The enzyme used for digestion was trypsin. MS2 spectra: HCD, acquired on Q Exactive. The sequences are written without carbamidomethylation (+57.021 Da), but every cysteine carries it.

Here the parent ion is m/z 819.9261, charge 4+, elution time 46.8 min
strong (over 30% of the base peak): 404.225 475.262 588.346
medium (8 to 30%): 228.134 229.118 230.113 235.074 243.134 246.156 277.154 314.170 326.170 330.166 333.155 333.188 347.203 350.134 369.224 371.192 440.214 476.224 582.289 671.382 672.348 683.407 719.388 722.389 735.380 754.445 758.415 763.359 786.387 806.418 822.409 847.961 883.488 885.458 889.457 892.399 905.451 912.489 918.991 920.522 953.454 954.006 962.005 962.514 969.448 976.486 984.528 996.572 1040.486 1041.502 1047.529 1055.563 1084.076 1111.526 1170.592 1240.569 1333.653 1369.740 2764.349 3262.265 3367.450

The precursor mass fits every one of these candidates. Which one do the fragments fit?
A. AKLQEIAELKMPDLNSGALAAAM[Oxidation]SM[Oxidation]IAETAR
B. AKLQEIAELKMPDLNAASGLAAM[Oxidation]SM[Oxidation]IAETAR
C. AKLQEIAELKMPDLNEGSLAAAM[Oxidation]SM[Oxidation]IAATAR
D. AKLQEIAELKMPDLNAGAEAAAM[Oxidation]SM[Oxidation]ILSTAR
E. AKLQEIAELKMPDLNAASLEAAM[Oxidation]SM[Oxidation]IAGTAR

The answer is AKLQEIAELKMPDLNAASLEAAM[Oxidation]SM[Oxidation]IAGTAR, option E.

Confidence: 0.99
Peak labels: 228.134: internal LN, 229.118: internal DL, 230.113: internal AAS, 235.074: internal M[Oxidation]S, 243.134: internal EI, 246.156: y2, 277.154: b5-NH3^2, 314.170: internal EIA, 326.170: internal PDL, 330.166: internal SLE, 347.203: y3, 371.192: internal LQE, 404.225: y4, 440.214: internal PDLN, 475.262: y5, 476.224: y9-H2O^2, 582.289: internal PDLNAA, 588.346: y6, 671.382: y7-CH4SO, 683.407: b6, 735.380: y7, 754.445: b7, 758.415: y8-CH4SO, 822.409: y8, 847.961: b15^2, 883.488: b8, 905.451: y18^2, 918.991: b17^2, 954.006: b18-NH3^2, 962.514: b18^2, 969.448: y9, 976.486: y10-CH4SO, 996.572: b9, 1040.486: y10, 1047.529: y11-CH4SO, 1111.526: y11, 1240.569: y12